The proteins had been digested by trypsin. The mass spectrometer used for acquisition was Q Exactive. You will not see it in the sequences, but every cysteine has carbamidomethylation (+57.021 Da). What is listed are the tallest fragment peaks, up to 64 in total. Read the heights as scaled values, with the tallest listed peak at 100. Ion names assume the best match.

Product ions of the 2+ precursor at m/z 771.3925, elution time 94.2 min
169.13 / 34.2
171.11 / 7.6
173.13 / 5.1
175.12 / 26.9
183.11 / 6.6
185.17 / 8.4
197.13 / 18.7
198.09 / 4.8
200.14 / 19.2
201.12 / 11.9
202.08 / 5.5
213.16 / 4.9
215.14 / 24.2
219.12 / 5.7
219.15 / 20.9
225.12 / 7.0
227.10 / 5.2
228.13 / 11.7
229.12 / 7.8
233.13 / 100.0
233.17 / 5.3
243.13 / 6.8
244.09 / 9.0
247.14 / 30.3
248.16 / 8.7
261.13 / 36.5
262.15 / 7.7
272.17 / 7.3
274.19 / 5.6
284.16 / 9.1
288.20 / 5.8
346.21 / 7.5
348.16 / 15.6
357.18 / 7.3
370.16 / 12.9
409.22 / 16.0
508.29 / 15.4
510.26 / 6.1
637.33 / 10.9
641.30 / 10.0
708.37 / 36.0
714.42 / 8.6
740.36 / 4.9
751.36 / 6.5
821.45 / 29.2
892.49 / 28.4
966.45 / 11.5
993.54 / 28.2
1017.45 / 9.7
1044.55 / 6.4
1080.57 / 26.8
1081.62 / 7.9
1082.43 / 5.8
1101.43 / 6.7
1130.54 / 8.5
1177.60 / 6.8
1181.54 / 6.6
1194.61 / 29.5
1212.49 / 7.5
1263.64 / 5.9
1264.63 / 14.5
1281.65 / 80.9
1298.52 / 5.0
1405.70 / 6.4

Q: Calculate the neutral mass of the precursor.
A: 1540.770 Da, found by subtracting 1.00728 from the m/z and multiplying the difference by 2.

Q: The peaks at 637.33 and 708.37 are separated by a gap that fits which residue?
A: Measured gap 71.04 versus residue mass 71.04: a match to alanine (A).

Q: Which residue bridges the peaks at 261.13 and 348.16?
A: That is a gap of 87.03, so it matches serine (S) (residue mass 87.03).

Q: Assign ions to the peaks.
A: internal-IS-CO 173.13 | y1 175.12 | internal-IS-H2O 183.11 | b2-CH4SO 197.13 | internal-IS 201.12 | internal-SN 202.08 | internal-VF-CO 219.15 | internal-EV 229.12 | a2 233.13 | internal-VF 247.14 | b2 261.13 | y2 262.15 | b3-CH4SO 284.16 | b3 348.16 | y3 409.22 | y4 508.29 | y5 637.33 | y6 708.37 | y7 821.45 | y8 892.49 | y9 993.54 | b10-NH3 1017.45 | y10 1080.57 | y11-NH3 1177.60 | y11 1194.61 | y12-H2O 1263.64 | y12-NH3 1264.63 | y12 1281.65

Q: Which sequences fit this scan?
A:
  M[+15.9949]ISNSTAIAEVFSR - 0.99

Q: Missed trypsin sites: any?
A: None.